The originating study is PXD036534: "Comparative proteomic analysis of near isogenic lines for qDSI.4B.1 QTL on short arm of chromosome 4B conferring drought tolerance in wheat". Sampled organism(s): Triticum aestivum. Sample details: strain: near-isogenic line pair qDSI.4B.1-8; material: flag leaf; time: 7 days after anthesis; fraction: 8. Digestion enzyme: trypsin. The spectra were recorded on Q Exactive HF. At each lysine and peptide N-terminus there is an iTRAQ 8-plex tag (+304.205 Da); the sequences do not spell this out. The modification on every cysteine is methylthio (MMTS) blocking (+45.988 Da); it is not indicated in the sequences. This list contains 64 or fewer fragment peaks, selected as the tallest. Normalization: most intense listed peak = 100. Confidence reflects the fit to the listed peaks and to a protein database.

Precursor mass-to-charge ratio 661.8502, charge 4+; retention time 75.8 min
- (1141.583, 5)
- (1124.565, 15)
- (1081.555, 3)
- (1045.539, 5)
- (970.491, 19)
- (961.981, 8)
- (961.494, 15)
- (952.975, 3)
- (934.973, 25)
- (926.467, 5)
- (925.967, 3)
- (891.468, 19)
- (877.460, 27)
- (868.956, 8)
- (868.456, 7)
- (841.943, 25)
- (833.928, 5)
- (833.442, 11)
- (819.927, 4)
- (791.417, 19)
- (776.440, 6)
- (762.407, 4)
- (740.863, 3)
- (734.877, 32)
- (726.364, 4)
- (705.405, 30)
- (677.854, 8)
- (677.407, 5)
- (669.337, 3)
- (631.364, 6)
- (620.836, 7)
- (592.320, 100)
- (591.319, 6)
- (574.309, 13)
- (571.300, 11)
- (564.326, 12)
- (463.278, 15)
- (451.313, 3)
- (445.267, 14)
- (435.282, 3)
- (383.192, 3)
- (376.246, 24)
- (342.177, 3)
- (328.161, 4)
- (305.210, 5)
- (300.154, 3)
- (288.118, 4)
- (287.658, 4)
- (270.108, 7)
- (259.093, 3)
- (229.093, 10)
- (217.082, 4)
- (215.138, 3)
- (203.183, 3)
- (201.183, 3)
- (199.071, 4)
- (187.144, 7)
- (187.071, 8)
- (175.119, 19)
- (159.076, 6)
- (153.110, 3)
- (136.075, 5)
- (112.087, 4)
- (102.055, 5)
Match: ASEIADATLNNVYQAMGFLRR
How sure: confident
Elemental formula: C108[13C]7H186N33[15N]O35S | Precursor error: -1.1 ppm | Explained intensity: 93% | Bond coverage: 13 of 20 | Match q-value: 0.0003 | Stretches of unproven order: Y13-R20
Peaks accounted for:
b3 592.320
y12++ 734.877
b4 705.405
y15++ 877.460
y16++ 934.973
y14++ 841.943
b1 376.246
y1 175.119
y13++ 791.417
b6 891.468
y17++ 970.491
y9-NH3 1124.565
b2 463.278
y8-NH3 961.494
b2-H2O 445.267
b3-H2O 574.309
a3 564.326
y7-NH3 833.442
y9++ 571.300
int NN 229.093
y15-NH3++ 868.956
y17-NH3++ 961.981
int AD 187.071
y11++ 677.854
int TL-CO 187.144
y10++ 620.836
y15-H2O++ 868.456
int DAT-H2O 270.108
y5-NH3 631.364
b5 776.440
int AD-CO 159.076
imm. E 102.055
imm. Y 136.075
y9 1141.583
a4 677.407
b8-H2O 1045.539
y16-NH3++ 926.467
cleaved tag 305.210
y6-NH3 762.407
int SE 217.082
imm. R-NH3 112.087
int NNV 328.161
int SE-H2O 199.071
int DAT 288.118
y12-NH3++ 726.364
y16-H2O++ 925.967
y11-NH3++ 669.337
int LNN 342.177
int TL 215.138
int IAD 300.154
a2 435.282